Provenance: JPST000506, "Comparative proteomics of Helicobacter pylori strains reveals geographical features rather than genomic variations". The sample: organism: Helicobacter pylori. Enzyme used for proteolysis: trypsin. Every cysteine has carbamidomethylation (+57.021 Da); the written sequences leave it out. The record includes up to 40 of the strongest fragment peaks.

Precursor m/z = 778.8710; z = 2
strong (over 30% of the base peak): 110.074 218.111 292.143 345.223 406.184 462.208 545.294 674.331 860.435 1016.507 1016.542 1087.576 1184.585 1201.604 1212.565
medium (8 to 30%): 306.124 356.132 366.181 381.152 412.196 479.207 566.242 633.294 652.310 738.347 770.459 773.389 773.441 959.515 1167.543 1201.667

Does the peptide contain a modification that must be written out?
Modified: yes (oxidation on M1).

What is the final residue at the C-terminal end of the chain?
Arginine (R).

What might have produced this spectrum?
M[Oxidation]AHNAGVSVEAELGR
Match confidence: confident, 99%

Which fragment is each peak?
345.223 (y3); 545.294 (y5); 674.331 (y6); 860.435 (y8); 959.515 (y9); 1016.542 (y10); 1087.576 (y11); 1201.604 (y12); 356.132 (b3); 1184.585 (y12-NH3); 110.074 (imm H)

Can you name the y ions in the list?
y3, y5, y6, y8, y9, y10, y11 and y12.

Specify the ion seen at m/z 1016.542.
The peak at m/z 1016.542 is the ion y10, which here means the last 10 residues (GVSVEAELGR), charge 1+.

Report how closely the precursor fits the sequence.
Compared with the calculated m/z (778.8779), the error amounts to -8.9 ppm.

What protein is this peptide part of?
Fructose-bisphosphate aldolase (fba, P56109, Helicobacter pylori), residues 123 to 137.